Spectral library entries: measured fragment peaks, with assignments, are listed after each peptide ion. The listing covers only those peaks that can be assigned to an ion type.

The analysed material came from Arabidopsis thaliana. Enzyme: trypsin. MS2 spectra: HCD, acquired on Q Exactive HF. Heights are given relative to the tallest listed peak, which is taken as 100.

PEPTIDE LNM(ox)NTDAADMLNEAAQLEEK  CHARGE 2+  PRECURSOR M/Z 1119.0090
518.283 [100] = y4;
1461.689 [93] = y13;
1031.504 [87] = y9;
717.381 [86] = y6;
1390.660 [80] = y12;
788.415 [70] = y7;
646.341 [64] = y5;
1275.633 [60] = y11;
228.134 [59] = b2;
405.199 [58] = y3;
1144.588 [56] = y10;
1532.724 [55] = y14;
276.155 [45] = y2;
917.454 [45] = y8;
262.086 [43] = internal NM(ox);
375.170 [42] = b3;
147.113 [42] = y1;
387.186 [41] = y3-H2O;
1647.740 [41] = y15;
489.213 [33] = b4;
759.298 [33] = b7-NH3;
1748.782 [32] = y16;
776.315 [19] = b7
How sure: near certain

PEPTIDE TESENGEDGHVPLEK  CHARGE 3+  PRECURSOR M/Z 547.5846
203.103 [100] = a2;
486.292 [86] = y4;
231.097 [46] = b2;
705.827 [32] = y13^2+;
597.789 [16] = y11^2+;
147.113 [15] = y1;
217.082 [14] = internal ES;
276.155 [13] = y2;
189.087 [13] = internal ES-CO;
129.102 [12] = y1-H2O;
585.362 [9] = y5;
779.438 [8] = y7;
258.144 [8] = y2-H2O;
130.086 [8] = y1-NH3;
102.056 [8] = imm E;
540.769 [8] = y10^2+;
697.318 [8] = y13-NH3^2+;
340.187 [7] = internal PLE;
894.468 [7] = y8;
390.226 [6] = y7^2+;
187.071 [5] = internal GE;
110.072 [5] = imm H;
199.071 [5] = internal ES-H2O;
159.076 [4] = internal GE-CO;
1080.540 [3] = y10;
318.129 [3] = b3;
1194.578 [3] = y11
How sure: near certain

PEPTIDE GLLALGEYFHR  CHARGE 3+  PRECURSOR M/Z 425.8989
143.118 [100] = a2;
808.371 [78] = y6;
157.134 [63] = internal LA-CO;
185.128 [33] = internal LA;
622.310 [30] = y4;
171.113 [29] = b2;
461.233 [13] = y7^2+;
136.076 [13] = imm Y;
404.691 [11] = y6^2+;
175.119 [11] = y1;
921.452 [11] = y7;
312.179 [10] = y2;
459.248 [10] = y3;
120.081 [9] = imm F;
496.753 [8] = y8^2+
How sure: near certain

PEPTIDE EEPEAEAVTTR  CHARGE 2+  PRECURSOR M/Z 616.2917
487.250 [100] = y9^2+;
747.401 [52] = y7;
973.488 [41] = y9;
227.103 [39] = internal EP;
231.097 [35] = a2;
199.107 [21] = internal EP-CO;
676.358 [20] = y6;
547.323 [17] = y5;
298.141 [17] = internal PEA;
607.280 [16] = p-H2O^2+;
876.435 [16] = y8;
201.123 [15] = internal VT;
102.056 [13] = a1;
175.119 [12] = y1;
476.284 [10] = y4;
241.082 [10] = b2-H2O
How sure: near certain

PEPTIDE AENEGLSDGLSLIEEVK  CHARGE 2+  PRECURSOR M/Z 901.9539
1189.635 [100] = y11;
504.265 [43] = y4;
1359.720 [43] = y13;
301.114 [42] = internal NEG;
201.087 [36] = b2;
129.102 [36] = y1-H2O;
147.113 [35] = y1;
817.479 [32] = y7;
1102.602 [21] = y10;
246.181 [17] = y2;
987.575 [16] = y9;
315.132 [15] = b3;
597.247 [13] = b6-NH3;
1302.733 [12] = y12
How sure: near certain

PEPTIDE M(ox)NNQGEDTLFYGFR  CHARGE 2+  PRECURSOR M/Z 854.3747
1204.564 [100] = y10;
379.210 [81] = y3;
262.085 [69] = b2;
542.273 [67] = y4;
689.341 [61] = y5;
1018.503 [44] = y8;
903.474 [34] = y7;
175.119 [33] = y1;
359.102 [33] = b3-NH3;
376.128 [32] = b3;
504.186 [29] = b4;
1315.605 [27] = y11-NH3;
1147.557 [24] = y9;
802.426 [24] = y6;
1446.671 [23] = y12;
1332.616 [22] = y11
How sure: near certain